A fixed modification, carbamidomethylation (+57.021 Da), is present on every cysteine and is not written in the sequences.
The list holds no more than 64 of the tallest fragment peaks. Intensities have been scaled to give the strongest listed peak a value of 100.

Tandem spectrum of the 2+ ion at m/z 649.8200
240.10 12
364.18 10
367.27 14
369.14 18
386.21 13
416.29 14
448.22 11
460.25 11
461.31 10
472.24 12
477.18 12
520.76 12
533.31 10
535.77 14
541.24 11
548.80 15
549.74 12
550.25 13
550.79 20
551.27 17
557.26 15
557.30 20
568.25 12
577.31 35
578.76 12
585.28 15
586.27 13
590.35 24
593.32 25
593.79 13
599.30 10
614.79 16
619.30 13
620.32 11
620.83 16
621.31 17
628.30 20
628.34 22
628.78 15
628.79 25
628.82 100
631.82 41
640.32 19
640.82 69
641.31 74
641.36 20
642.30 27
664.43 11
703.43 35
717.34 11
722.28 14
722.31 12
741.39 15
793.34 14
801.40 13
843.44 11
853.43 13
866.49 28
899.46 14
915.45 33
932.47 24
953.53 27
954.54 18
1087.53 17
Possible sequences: {"TDESYLESVKK": "90%"}
Molecular formula: C56H91N13O22
Monoisotopic mass: 1297.6402 Da
Precursor error: -11.3 ppm
Intensity explained: 23%
Backbone bonds with an ion: 6 of 10
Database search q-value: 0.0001
Precursor neutral mass: 1297.625 Da
Residues the ladder does not order: D2-E3, S8-K11
Peak assignments:
- 364.18: int(SYL)
- 461.31: y4
- 590.35: y5
- 599.30: y10 2+
- 640.82: precursor-H2O 2+
- 641.31: precursor-NH3 2+
- 703.43: y6
- 866.49: y7
- 953.53: y8

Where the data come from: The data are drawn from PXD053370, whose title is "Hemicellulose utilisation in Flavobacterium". organism=Flavobacterium sp. F52. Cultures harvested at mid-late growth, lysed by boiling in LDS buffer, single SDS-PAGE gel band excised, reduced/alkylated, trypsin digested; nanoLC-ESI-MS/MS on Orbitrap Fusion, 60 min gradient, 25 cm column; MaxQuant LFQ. Sample details: strain: DSM2064 (UW101); material: whole cells; medium: minimal A medium with glucose. Proteins were digested with trypsin. The measurements were made on Orbitrap Fusion.